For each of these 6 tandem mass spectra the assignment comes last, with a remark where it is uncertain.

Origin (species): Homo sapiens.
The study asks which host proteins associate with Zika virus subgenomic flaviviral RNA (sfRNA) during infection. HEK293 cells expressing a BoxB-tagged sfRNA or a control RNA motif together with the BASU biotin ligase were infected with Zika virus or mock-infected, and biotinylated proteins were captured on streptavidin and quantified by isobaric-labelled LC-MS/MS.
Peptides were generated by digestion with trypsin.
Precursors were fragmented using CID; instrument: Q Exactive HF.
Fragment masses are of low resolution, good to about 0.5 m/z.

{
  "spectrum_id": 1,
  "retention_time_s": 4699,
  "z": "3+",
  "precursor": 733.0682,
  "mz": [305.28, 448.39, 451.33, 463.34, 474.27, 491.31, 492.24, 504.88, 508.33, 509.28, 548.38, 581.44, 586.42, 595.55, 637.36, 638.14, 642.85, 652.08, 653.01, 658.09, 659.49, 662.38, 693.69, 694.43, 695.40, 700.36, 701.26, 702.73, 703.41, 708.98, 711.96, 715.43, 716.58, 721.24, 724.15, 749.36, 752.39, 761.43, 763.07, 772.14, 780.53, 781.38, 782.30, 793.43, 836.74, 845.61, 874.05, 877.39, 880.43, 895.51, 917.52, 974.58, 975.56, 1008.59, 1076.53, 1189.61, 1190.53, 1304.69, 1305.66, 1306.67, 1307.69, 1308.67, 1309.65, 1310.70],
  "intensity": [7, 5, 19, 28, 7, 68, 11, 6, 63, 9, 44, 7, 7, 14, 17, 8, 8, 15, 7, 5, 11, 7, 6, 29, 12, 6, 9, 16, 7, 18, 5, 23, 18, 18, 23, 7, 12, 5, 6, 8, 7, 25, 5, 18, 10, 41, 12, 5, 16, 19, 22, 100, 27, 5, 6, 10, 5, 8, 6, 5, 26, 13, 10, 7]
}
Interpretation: AHQGTGAGISPVILNSGEGK[TMTpro]
Match probability: 99%
Peak labels:
448.39  y6++
451.33  y1
491.31  y2-NH3
492.24  y2-NH3 isotope
504.88  y7++
508.33  y2
509.28  y2 isotope
586.42  b13-H2O++
595.55  b13++
637.36  y3
642.85  b14-H2O++
652.08  b14++
659.49  y10++
662.38  b8-H2O
694.43  y4
695.40  y4 isotope
708.98  b15++
752.39  b16++
772.14  b17-H2O++
781.38  y5 or b17++
793.43  b9
845.61  b18++
874.05  b19++
877.39  y6-H2O
880.43  b10
895.51  y6
1008.59  y7
1076.53  b12
1189.61  b13
1190.53  b13 isotope

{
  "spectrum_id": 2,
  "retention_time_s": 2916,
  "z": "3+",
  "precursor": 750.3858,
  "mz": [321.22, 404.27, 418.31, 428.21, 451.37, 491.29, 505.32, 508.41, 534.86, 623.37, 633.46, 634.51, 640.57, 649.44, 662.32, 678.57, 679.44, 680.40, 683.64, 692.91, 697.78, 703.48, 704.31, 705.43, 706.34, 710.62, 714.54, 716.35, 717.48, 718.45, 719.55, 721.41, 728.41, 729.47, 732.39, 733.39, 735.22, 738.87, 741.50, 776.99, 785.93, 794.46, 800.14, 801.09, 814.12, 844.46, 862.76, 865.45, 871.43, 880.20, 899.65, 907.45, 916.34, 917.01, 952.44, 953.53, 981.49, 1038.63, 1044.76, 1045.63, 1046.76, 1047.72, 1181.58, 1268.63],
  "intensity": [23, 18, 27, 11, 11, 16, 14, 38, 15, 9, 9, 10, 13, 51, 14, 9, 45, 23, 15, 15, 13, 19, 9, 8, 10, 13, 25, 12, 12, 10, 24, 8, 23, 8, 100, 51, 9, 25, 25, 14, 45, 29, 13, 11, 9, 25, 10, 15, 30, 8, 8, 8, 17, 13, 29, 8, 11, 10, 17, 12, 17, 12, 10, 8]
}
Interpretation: [TMTpro]-LPSNQHSNDSAN[Deamidated]GNGK[TMTpro]
Match probability: 55%
Runners-up: [TMTpro]-LPSNQHSNDSANGN[Deamidated]GK[TMTpro] [45%]
Peak labels under the best match:
418.31  b1
451.37  y1
491.29  y2-NH3 or b6++
508.41  y2
649.44  b9++
679.44  y4
680.40  y4 isotope
692.91  b10++
703.48  y11++
716.35  b4
719.55  b11-H2O++
728.41  b11++
776.99  b12-H2O++
785.93  b12++
794.46  y5
844.46  b5
865.45  y6
871.43  b14++
907.45  y15-H2O++
952.44  y7
981.49  b6
1181.58  y9
1268.63  y10

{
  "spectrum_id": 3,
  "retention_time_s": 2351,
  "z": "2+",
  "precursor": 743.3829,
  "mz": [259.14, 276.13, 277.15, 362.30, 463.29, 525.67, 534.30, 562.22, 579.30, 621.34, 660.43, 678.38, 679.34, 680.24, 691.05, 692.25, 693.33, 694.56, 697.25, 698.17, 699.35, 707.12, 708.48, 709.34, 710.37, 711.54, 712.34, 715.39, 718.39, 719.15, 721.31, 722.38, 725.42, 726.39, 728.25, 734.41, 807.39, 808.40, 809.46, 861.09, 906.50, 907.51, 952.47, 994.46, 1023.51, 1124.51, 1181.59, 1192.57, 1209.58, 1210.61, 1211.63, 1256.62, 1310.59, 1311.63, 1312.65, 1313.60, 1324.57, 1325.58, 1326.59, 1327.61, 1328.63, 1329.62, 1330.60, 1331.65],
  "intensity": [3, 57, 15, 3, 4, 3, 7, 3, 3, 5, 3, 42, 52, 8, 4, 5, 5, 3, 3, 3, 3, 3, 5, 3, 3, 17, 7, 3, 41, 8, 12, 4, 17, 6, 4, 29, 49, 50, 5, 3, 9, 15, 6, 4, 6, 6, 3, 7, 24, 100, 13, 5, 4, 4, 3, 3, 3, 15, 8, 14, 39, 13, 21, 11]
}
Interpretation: [TMTpro]-GTASADVSTDTR at M+1
Match probability: 99%
Peak labels:
259.14  y2-NH3
276.13  y2
362.30  b1
463.29  b2
534.30  b3
579.30  y5
621.34  b4
660.43  y6-H2O
678.38  y6
692.25  b5
807.39  b6
906.50  b7
1181.59  a10
1209.58  b10
1310.59  b11
1311.63  b11 isotope

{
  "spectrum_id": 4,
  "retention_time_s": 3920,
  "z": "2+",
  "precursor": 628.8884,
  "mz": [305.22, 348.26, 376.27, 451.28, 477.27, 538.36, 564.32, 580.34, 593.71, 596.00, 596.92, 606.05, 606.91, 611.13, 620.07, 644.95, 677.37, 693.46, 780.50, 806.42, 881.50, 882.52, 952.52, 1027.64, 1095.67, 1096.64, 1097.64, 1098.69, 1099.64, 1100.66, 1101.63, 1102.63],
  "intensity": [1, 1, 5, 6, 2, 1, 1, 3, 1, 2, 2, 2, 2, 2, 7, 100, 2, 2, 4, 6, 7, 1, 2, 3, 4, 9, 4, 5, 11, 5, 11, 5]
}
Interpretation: RFEFLLK[TMTpro]
Match probability: 80%
Runners-up: something else [20%]
Peak labels:
451.28  y1
580.34  b4
620.07  precursor-H2O++
677.37  y3
806.42  b6

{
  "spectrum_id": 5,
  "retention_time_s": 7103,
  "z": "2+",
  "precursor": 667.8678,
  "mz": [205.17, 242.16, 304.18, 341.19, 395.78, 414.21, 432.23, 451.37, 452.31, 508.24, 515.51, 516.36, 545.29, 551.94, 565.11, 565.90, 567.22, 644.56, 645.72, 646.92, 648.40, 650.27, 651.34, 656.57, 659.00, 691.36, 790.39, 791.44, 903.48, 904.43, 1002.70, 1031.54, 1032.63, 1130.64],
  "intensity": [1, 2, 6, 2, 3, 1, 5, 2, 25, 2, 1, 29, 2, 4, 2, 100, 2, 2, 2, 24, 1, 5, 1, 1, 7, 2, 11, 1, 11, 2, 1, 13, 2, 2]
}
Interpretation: [TMTpro]-EEQVIQVW
Match probability: 99%
Peak labels:
205.17  y1
304.18  y2
414.21  y3-H2O
432.23  y3
659.00  precursor-H2O++
691.36  b3
790.39  b4
791.44  b4 isotope
903.48  b5
904.43  b5 isotope
1031.54  b6
1032.63  b6 isotope
1130.64  b7

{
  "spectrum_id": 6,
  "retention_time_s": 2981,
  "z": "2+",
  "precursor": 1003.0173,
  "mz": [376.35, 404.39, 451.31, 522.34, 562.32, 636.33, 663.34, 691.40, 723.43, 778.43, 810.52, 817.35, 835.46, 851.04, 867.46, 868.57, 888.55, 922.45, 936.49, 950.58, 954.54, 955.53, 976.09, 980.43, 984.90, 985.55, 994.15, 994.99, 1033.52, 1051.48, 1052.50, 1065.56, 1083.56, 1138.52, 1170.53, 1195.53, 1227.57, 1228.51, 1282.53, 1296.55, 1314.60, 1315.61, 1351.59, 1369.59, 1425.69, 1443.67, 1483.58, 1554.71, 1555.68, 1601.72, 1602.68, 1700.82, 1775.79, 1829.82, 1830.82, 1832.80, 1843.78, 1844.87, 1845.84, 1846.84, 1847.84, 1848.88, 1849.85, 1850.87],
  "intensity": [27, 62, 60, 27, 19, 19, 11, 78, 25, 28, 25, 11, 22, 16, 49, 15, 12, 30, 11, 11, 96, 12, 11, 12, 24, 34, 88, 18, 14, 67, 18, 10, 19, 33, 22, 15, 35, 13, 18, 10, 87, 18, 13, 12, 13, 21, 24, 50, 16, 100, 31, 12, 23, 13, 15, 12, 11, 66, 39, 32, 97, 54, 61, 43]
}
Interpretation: [TMTpro]-VGTESGSESGSSNAK[TMTpro]
Match probability: 99%
Peak labels:
376.35  a1
404.39  b1
451.31  y1
522.34  y2
562.32  b3
636.33  y3
663.34  a4
691.40  b4
723.43  y4
778.43  b5
810.52  y5
817.35  b6-H2O
835.46  b6
867.46  y6
868.57  y6 isotope
922.45  b7
936.49  y7-H2O
954.54  y7
955.53  y7 isotope
994.15  precursor-H2O++
1033.52  b8-H2O
1051.48  b8
1052.50  b8 isotope
1065.56  y8-H2O
1083.56  y8
1138.52  b9
1170.53  y9
1195.53  b10
1227.57  y10
1228.51  y10 isotope
1282.53  b11
1296.55  y11-H2O
1314.60  y11
1315.61  y11 isotope
1351.59  b12-H2O
1369.59  b12
1425.69  y12-H2O
1443.67  y12
1483.58  b13
1554.71  b14
1555.68  b14 isotope
1601.72  y14
1602.68  y14 isotope